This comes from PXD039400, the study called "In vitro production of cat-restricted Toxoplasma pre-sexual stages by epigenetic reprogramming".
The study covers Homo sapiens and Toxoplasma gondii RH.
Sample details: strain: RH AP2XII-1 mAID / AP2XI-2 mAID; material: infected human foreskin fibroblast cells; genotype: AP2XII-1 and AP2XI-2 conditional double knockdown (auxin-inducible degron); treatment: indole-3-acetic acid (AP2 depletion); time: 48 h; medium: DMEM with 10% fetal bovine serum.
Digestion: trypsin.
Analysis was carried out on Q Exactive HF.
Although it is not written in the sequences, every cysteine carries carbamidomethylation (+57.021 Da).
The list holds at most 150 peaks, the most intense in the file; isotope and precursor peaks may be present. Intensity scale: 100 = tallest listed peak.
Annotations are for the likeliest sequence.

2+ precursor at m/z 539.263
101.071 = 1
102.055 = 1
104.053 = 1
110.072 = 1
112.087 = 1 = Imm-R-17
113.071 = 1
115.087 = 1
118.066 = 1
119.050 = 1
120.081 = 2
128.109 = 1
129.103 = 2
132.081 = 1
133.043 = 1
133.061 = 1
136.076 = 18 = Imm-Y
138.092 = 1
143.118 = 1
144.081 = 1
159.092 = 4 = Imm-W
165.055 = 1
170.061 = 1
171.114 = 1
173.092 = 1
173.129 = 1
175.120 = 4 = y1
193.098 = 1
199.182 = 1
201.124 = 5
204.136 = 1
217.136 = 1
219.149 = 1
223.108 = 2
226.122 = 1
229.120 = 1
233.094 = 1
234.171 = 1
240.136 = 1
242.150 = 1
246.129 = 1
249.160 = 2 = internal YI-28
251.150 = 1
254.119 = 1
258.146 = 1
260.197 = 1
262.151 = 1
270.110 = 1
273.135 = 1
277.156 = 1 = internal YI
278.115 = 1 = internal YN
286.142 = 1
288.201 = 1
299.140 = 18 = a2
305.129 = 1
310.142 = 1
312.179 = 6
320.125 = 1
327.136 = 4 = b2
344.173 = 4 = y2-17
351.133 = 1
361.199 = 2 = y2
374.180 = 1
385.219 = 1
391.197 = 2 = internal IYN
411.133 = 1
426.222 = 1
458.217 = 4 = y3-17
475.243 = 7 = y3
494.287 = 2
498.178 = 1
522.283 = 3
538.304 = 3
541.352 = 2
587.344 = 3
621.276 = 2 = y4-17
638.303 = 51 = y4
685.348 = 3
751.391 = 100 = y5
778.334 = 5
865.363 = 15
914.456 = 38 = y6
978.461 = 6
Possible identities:
#1 YYIYNWR (prob. 80%)
#2 YYLYNWR (prob. 20%)